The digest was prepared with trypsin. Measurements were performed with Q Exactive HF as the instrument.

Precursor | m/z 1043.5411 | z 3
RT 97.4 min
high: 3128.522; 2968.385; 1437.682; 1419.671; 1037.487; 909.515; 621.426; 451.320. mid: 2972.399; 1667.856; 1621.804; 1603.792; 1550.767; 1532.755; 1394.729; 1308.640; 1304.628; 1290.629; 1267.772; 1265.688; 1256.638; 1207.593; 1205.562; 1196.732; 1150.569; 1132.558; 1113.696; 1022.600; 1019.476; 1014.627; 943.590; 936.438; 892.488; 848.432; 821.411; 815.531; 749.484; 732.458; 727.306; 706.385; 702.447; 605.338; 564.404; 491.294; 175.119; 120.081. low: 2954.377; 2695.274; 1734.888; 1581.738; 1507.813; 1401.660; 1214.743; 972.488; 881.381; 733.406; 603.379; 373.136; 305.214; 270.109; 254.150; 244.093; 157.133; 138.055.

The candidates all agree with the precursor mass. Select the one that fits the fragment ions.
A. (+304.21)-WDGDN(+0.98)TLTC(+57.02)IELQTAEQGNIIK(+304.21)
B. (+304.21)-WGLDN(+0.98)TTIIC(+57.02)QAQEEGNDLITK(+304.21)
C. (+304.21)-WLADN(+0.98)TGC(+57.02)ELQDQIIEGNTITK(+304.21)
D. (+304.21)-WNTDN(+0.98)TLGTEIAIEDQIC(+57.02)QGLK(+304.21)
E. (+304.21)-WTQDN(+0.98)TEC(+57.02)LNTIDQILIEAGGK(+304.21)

Candidate D. b and y ion matches: 3 for A, 2 for B, 2 for C, 22 for D and 2 for E.

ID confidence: 99%
Fragment assignments:
244.093  int DQ
305.214  whole tag
373.136  int EDQ
451.320  y1
491.294  b1
564.404  y2
605.338  b2
621.426  y3
706.385  b3
732.458  y4-17
749.484  y4
821.411  b4
892.488  y5-17
909.515  y5
936.438  b5
1019.476  b6-18
1022.600  y6
1037.487  b6
1132.558  b7-18
1150.569  b7
1207.593  b8
1265.688  y8
1290.629  b9-18
1308.640  b9
1394.729  y9
1419.671  b10-18
1437.682  b10
1507.813  y10
1532.755  b11-18
1550.767  b11
1603.792  b12-18
1621.804  b12
1734.888  b13